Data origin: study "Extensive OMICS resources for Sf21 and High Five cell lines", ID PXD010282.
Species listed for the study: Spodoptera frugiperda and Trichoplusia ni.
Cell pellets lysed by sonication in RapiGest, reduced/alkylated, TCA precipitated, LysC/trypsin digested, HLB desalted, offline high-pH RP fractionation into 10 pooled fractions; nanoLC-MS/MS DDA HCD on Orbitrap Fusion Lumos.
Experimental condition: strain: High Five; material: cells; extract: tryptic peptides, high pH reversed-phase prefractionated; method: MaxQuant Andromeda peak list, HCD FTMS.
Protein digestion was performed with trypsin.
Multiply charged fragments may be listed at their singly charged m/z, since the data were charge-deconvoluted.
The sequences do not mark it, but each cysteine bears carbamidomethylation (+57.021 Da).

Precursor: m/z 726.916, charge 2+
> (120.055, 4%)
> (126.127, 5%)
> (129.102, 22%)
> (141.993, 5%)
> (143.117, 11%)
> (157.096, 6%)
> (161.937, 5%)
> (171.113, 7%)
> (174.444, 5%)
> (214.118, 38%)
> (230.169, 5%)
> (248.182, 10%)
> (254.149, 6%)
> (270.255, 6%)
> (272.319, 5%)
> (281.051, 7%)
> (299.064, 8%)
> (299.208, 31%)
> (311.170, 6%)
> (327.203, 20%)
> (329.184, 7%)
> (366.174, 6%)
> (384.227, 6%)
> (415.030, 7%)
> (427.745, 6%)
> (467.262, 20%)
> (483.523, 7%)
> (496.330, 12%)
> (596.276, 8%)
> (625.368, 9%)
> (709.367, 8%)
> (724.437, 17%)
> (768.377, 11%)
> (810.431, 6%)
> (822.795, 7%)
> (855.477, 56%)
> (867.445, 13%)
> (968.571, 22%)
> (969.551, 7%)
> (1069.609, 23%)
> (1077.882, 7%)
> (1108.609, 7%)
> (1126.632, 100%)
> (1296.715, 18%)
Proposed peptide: (carb)-LGIGTLMVEHVLK
Certainty: good
Mods: carbamylation on the N-terminus; Calculated monoisotopic mass: 1451.8170 Da; Backbone bonds with an ion: 9 of 12; Observed mass: 1451.817 Da
Assigned peaks: 129.102 (a1); 143.117 (int GI-CO); 157.096 (b1); 171.113 (int GI); 214.118 (b2); 299.208 (a3); 327.203 (b3); 329.184 (int GIGT); 366.174 (int VEH); 384.227 (b4); 467.262 (b5-H2O); 496.330 (y4); 625.368 (y5); 724.437 (y6); 855.477 (y7); 968.571 (y8); 1069.609 (y9); 1108.609 (y10-H2O); 1126.632 (y10)